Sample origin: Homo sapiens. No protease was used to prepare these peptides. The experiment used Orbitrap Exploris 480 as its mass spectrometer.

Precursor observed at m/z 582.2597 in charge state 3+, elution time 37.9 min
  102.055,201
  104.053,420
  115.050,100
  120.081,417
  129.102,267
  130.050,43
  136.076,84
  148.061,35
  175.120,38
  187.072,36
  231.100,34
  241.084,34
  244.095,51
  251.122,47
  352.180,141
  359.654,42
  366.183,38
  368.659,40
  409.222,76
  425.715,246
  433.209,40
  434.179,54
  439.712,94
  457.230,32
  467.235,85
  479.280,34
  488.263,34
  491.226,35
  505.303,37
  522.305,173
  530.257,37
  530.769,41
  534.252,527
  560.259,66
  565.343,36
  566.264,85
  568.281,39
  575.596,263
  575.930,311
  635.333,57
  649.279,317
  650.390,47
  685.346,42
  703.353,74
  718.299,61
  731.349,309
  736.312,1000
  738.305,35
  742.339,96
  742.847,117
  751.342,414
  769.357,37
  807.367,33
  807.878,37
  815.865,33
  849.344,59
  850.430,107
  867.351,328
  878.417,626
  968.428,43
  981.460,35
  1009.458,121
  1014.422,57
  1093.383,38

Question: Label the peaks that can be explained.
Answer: [(736.312, "y(6)"), (878.417, "b(8)"), (534.252, "y(4)"), (104.053, "imm(M)"), (120.081, "imm(F)"), (751.342, "y(12)^2"), (867.351, "y(7)"), (649.279, "y(5)"), (731.349, "b(7)"), (102.055, "imm(E)"), (1009.458, "b(9)"), (742.847, "y(12)-H2O^2 isotope"), (115.050, "b(2)"), (742.339, "y(12)-H2O^2"), (439.712, "b(8)^2"), (136.076, "imm(Y)"), (703.353, "a(7)"), (718.299, "y(6)-H2O"), (849.344, "y(7)-H2O"), (635.333, "int. PRAYF"), (1014.422, "y(8)"), (434.179, "y(7)^2"), (244.095, "b(3)"), (130.050, "y(1)-H2O"), (359.654, "y(6)-H2O^2"), (433.209, "y(3)"), (368.659, "y(6)^2"), (568.281, "b(6)"), (187.072, "int. GE"), (148.061, "y(1)"), (981.460, "a(9)"), (488.263, "int. PRAY"), (815.865, "y(13)^2")]

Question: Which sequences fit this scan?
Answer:
* GGEPRAYFMSDTREE (confidence 0.99)

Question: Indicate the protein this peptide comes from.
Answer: Secretogranin-1 (CHGB, P05060), residues 423 to 437.

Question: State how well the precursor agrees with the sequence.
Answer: Theoretical m/z = 582.2580, thus error = +2.9 ppm.

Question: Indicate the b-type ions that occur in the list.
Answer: b2, b3, b6, b7, b8 and b9.

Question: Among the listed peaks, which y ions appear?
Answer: y1, y3, y4, y5, y6, y7, y8, y12 and y13.